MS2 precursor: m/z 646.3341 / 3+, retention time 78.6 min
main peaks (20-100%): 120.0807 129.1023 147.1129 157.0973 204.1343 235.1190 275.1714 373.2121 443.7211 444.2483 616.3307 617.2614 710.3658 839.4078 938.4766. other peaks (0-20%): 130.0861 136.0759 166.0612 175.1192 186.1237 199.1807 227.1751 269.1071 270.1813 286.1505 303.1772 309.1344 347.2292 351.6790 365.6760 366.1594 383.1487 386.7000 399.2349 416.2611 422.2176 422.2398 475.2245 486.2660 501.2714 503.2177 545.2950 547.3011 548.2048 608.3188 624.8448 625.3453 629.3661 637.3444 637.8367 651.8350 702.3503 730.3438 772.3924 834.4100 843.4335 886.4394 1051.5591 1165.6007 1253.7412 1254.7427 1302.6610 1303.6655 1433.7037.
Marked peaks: 839.4078 -> y6; 129.1023 -> a1; 157.0973 -> b1; 938.4766 -> y7; 710.3658 -> y5; 617.2614 -> internal PHMHN; 443.7211 -> b7^2+; 175.1192 -> y1; 547.3011 -> y4; 1165.6007 -> y9; 834.4100 -> y13^2+; 416.2611 -> y3; 1433.7037 -> y11; 1303.6655 -> y10 M+1; 1302.6610 -> y10; 730.3438 -> internal PHMHNI; 1051.5591 -> y8; 270.1813 -> b2; 886.4394 -> b7; 286.1505 -> y2-NH3; 503.2177 -> internal PHMH; 386.7000 -> b6^2+; 366.1594 -> internal PHM; 303.1772 -> y2; 136.0759 -> Imm-Y; 383.1487 -> internal MHN; 399.2349 -> y3-NH3; 772.3924 -> b6; 651.8350 -> y10^2+
Best hit: [+43.0058]-LLPHMHNIVEYMLQR
Match probability: 0.99
Mods: carbamylation on the N-terminus; Chemical formula: C86H137N25O22S2; Precursor error: -0.3 ppm; Matched intensity: 45%; From protein: Transportin-1 (TNPO1, Q92973); Observed mass: 1935.980 Da

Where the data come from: Species of origin: Homo sapiens. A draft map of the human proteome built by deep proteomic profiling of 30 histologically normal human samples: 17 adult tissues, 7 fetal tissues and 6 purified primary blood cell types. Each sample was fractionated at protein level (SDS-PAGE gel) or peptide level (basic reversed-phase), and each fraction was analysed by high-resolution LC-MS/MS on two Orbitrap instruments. Conditions of this sample: clinical group: histologically normal; time: adult; material: CD4+ T cells; extract: basic reversed-phase peptide fractionation; method: basic reversed-phase fractionation, LTQ Orbitrap Elite; fraction: 03. Enzyme: trypsin. Precursors were fragmented using HCD.